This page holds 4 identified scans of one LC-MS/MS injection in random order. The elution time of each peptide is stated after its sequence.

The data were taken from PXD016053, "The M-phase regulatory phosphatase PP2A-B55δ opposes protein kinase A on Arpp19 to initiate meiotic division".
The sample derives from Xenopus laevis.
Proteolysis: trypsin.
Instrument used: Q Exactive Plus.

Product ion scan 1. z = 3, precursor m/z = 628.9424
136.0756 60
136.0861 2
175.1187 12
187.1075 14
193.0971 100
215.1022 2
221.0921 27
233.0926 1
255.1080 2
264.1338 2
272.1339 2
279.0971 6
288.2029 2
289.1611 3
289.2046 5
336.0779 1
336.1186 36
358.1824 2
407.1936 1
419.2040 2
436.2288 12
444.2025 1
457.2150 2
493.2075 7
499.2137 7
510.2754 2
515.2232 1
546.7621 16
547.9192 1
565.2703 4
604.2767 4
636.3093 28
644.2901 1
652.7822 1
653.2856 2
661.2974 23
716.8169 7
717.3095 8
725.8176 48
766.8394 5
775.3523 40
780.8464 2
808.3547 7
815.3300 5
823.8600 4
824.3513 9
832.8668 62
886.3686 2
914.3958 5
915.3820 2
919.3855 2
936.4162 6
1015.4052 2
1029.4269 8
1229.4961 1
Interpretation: GYDVENDRQGDAEFNR (0.99)
Explained peaks: 175.12 -> y1 | 289.16 -> y2 | 436.23 -> y3 | 565.27 -> y4 | 636.31 -> y5 | 808.35 -> y7 | 936.42 -> y8 | 546.76 -> y9(2+) | 604.28 -> y10(2+) | 661.30 -> y11(2+) | 725.82 -> y12(2+) | 775.35 -> y13(2+) | 832.87 -> y14(2+) | 914.40 -> y15(2+) | 221.09 -> b2 | 336.12 -> b3 | 272.13 -> y2-NH3 | 419.20 -> y3-NH3 | 919.39 -> y8-NH3 | 652.78 -> y11-NH3(2+) | 716.82 -> y12-H2O(2+) | 717.31 -> y12-NH3(2+) | 766.84 -> y13-NH3(2+) | 823.86 -> y14-H2O(2+) | 824.35 -> y14-NH3(2+) | 193.10 -> a2 | 187.11 -> internal DV-CO | 215.10 -> internal DV | 279.10 -> internal YD | 457.22 -> internal DRQG | 515.22 -> internal ENDR | 136.08 -> Imm-Y | 653.29 -> y11-NH3(2+) iso1
Eluted at 34.4 min

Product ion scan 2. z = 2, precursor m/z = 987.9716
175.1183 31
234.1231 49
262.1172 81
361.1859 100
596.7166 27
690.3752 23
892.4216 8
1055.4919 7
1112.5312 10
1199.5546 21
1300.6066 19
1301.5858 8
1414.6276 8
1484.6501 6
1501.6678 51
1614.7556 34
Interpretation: NFVISNTSGYSN(deam)SSILDR (0.98)
Explained peaks: 175.12 -> y1 | 690.38 -> y6 | 892.42 -> y8 | 1055.49 -> y9 | 1112.53 -> y10 | 1199.55 -> y11 | 1300.61 -> y12 | 1414.63 -> y13 | 1501.67 -> y14 | 1614.76 -> y15 | 262.12 -> b2 | 361.19 -> b3 | 1484.65 -> y14-NH3 | 234.12 -> a2
Eluted at 49.9 min

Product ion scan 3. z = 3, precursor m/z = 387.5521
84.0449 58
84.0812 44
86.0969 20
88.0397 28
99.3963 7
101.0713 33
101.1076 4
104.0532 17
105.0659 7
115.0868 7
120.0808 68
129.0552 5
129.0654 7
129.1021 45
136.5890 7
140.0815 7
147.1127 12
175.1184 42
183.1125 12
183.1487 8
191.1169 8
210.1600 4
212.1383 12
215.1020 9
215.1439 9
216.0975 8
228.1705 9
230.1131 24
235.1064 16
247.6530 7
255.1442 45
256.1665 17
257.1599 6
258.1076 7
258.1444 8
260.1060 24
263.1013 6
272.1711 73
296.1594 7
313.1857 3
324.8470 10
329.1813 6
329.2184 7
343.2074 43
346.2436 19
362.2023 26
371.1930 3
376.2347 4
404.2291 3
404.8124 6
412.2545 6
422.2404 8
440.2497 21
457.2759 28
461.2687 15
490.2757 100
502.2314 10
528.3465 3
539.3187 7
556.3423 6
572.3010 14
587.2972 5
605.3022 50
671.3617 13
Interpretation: KVTQVDFAPR (0.99)
Explained peaks: 175.12 -> y1 | 272.17 -> y2 | 136.59 -> y2(2+) | 343.21 -> y3 | 490.28 -> y4 | 605.30 -> y5 | 228.17 -> b2 | 329.22 -> b3 | 457.28 -> b4 | 556.34 -> b5 | 255.14 -> y2-NH3 | 587.30 -> y5-H2O | 210.16 -> b2-H2O | 440.25 -> b4-NH3 | 539.32 -> b5-NH3 | 101.11 -> a1 | 528.35 -> a5 | 215.10 -> internal VD | 230.11 -> internal TQ | 235.11 -> internal DF-CO | 263.10 -> internal DF | 329.18 -> internal VTQ | 84.04 -> Imm-Q-NH3 | 84.08 -> Imm-K-NH3 | 88.04 -> Imm-D | 101.07 -> Imm-Q | 120.08 -> Imm-F
Eluted at 19.9 min

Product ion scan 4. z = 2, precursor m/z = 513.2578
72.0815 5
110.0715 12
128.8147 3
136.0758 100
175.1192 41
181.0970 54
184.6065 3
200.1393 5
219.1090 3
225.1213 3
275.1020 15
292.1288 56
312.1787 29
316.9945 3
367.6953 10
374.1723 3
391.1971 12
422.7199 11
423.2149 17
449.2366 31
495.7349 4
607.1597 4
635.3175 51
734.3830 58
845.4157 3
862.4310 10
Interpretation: YQVWHHR (0.99)
Explained peaks: 175.12 -> y1 | 312.18 -> y2 | 449.24 -> y3 | 635.32 -> y4 | 734.38 -> y5 | 367.70 -> y5(2+) | 292.13 -> b2 | 391.20 -> b3 | 845.42 -> y6-NH3 | 423.21 -> y6-NH3(2+) | 275.10 -> b2-NH3 | 374.17 -> b3-NH3 | 72.08 -> Imm-V | 110.07 -> Imm-H | 136.08 -> Imm-Y
Eluted at 9.3 min